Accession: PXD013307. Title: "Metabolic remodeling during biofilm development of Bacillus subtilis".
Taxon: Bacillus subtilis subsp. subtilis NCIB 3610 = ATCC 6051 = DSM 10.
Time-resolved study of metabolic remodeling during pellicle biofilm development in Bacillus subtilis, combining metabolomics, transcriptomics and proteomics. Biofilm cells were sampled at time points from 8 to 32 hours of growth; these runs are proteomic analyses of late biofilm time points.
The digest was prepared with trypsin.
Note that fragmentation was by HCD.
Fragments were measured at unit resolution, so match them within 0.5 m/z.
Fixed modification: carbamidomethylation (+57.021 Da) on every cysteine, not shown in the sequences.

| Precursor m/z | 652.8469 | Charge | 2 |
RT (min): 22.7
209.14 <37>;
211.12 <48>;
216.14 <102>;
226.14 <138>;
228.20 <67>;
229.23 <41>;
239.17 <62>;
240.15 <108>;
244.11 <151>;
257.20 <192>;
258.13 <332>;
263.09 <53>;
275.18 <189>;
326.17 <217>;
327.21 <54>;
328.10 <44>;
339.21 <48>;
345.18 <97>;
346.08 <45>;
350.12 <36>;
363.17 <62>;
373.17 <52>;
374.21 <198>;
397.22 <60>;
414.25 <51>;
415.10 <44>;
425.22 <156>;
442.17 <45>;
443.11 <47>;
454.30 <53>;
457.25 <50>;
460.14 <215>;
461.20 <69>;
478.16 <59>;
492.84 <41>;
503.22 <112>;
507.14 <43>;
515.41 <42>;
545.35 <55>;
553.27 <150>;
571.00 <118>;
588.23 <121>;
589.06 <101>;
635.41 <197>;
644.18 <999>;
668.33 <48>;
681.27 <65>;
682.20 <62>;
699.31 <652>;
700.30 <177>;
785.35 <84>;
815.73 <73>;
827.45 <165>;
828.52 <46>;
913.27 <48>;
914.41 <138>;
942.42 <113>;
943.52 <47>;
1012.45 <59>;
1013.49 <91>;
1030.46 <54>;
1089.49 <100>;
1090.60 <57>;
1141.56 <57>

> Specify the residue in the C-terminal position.
Lysine (K)

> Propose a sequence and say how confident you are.
QSFDKPVEVQK
Reliability: 99%
Other possibilities: none

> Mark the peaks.
- 275.18: y2 +QK
- 374.21: y3 +V
- 503.22: y4 +E
- 699.31: y6 +PV
- 350.12: y6²⁺
- 827.45: y7 +K
- 414.25: y7²⁺
- 942.42: y8 +D
- 1089.49: y9 +F
- 545.35: y9²⁺
- 216.14: b2 +QS
- 363.17: b3 +F
- 478.16: b4 +D
- 1030.46: b9
- 257.20: y2-H2O
- 258.13: y2-NH3
- 681.27: y6-H2O
- 345.18: b3-H2O
- 460.14: b4-H2O
- 588.23: b5-H2O
- 785.35: b7-NH3
- 913.27: b8-H2O
- 914.41: b8-NH3
- 1012.45: b9-H2O
- 1013.49: b9-NH3
- 1141.56: b10-NH3
- 644.18: parent-H2O²⁺
- 700.30: y6 13C
- 828.52: y7 13C
- 943.52: y8 13C
- 1090.60: y9 13C

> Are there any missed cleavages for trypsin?
No missed cleavages.

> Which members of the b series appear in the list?
b2, b3, b4 and b9.